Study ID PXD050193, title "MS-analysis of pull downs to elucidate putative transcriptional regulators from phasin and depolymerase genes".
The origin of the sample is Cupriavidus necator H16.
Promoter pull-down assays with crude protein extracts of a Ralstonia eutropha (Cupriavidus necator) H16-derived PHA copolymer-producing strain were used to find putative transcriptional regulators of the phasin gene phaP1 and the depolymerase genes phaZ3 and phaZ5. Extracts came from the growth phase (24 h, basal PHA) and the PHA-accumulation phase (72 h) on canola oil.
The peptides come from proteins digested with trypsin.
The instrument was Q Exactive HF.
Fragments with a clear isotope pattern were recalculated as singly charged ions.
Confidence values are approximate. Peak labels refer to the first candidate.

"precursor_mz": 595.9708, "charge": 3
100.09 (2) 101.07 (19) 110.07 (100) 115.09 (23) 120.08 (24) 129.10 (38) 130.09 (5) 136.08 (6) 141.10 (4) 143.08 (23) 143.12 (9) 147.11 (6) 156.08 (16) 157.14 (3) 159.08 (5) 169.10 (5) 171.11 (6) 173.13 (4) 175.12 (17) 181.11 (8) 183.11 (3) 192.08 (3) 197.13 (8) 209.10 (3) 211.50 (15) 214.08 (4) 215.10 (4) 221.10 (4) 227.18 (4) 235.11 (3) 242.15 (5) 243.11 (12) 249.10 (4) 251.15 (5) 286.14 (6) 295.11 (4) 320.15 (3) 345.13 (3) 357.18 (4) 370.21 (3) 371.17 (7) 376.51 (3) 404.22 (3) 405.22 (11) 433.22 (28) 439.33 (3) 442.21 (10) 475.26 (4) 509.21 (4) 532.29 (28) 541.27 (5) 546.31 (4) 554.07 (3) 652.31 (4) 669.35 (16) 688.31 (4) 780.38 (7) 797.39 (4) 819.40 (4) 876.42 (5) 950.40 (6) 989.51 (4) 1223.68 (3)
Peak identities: 101.07 -> immonium Q, 110.07 -> immonium H, 175.12 -> y1, 197.13 -> a2, 286.14 -> int. DGL, 357.18 -> int. ADGL, 404.22 -> y3, 405.22 -> a4, 433.22 -> b4, 475.26 -> y4, 532.29 -> y5, 546.31 -> b5, 652.31 -> y6-NH3, 669.35 -> y6, 780.38 -> y7-NH3, 797.39 -> y7, 819.40 -> b8, 876.42 -> b9, 989.51 -> b10
Top hit: [-17.0265]-QLAHLSADGLQHGAQTR (confidence 99%)
Calculated mass: 1784.8918 Da | Matched intensity: 47% | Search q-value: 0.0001 | From protein: Sugar ABC transporter (H16_B2201, Q0JZ41) | Residues: 259-275 | Taxon: Cupriavidus necator | Precursor neutral mass: 1784.891 Da | Order not shown by the fragments: Q1-H4, S6-D8, Q15-T16